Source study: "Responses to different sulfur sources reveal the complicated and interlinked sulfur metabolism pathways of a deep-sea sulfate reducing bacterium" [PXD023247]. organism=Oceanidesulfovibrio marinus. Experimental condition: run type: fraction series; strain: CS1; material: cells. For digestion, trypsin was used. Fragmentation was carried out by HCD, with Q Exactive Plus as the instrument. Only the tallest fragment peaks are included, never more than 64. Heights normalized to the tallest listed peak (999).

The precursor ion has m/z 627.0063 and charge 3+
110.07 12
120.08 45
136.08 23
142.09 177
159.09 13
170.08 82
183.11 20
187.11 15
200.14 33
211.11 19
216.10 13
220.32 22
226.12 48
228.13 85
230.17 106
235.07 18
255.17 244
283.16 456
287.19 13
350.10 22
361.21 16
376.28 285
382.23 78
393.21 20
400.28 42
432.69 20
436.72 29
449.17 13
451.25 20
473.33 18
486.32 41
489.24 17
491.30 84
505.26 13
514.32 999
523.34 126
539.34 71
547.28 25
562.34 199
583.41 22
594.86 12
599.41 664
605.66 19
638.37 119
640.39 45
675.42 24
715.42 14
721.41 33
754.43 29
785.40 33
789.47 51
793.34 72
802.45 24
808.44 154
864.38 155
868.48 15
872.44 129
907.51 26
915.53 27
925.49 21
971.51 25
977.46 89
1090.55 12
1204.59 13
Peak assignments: 376.28 -> y1 +K[TMT6plex]; 491.30 -> y2 +D; 562.34 -> y3 +A; 675.42 -> y4 +I; 789.47 -> y5 +N; 361.21 -> b1 +[TMT6plex]-M; 547.28 -> b3 +AD; 793.34 -> b5 +MD; 864.38 -> b6 +A; 977.46 -> b7 +I; 1090.55 -> b8 +L; 1204.59 -> b9 +N; 230.17 -> intact tag
Potential peptides: {"[TMT6plex]-MADMDAILNIADK[TMT6plex]": "99%"}
Share of listed intensity explained: 21%
Bonds covered: 10 of 12
Neutral mass: 1877.997 Da
Cleavage: one end was not made by the enzyme
Residues the ladder does not order: A2-D3, M4-D5